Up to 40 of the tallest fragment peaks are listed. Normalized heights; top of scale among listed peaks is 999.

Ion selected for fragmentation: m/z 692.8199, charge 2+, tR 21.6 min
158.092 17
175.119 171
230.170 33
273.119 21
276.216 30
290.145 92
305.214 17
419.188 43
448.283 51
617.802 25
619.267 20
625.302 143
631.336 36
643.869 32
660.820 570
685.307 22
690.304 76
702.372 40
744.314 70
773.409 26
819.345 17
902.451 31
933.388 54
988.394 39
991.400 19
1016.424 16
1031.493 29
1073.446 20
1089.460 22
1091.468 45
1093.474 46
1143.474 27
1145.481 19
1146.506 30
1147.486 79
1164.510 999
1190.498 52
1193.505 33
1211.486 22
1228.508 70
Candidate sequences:
- (tmtpro)-M(ox)NEAAEEDR 99%
Modified residues: a TMTpro tag on the N-terminus and oxidation on M1; Formula: C48[13C]7H90N14[15N]2O23S; Precursor mass error: -0.6 ppm; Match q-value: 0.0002; Source protein: Protein IWS1 homolog (Iws1, Q8C1D8); Protein positions: 514-522; Protein's organism: Mus musculus; Measured neutral mass: 1383.625 Da; Stretches of unproven order: A5-E6
Peaks accounted for:
158.092 17 y1-NH3+
175.119 171 y1+
230.170 33 n/a
273.119 21 y2-NH3+
276.216 30 n/a
290.145 92 y2+
305.214 17 tag ion
419.188 43 y3+
448.283 51 n/a
617.802 25 n/a
619.267 20 y5+
625.302 143 n/a
631.336 36 b3-CH4SO+
643.869 32 n/a
660.820 570 parent-CH4SO++
685.307 22 n/a
690.304 76 y6+
702.372 40 b4-CH4SO+
744.314 70 n/a
773.409 26 b5-CH4SO+
819.345 17 y7+
902.451 31 b6-CH4SO+
933.388 54 y8+
988.394 39 n/a
991.400 19 n/a
1016.424 16 n/a
1031.493 29 b7-CH4SO+
1073.446 20 n/a
1089.460 22 n/a
1091.468 45 n/a
1093.474 46 n/a
1143.474 27 n/a
1145.481 19 n/a
1146.506 30 n/a
1147.486 79 n/a
1164.510 999 n/a
1190.498 52 n/a
1193.505 33 n/a
1211.486 22 n/a
1228.508 70 n/a

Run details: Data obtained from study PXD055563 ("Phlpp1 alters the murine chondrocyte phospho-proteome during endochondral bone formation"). Species of origin: Mus musculus. Conditions of this sample: material: chondrocytes; extract: total protein (unenriched); fraction: 01. Protease: trypsin. The instrument was Orbitrap Fusion Lumos.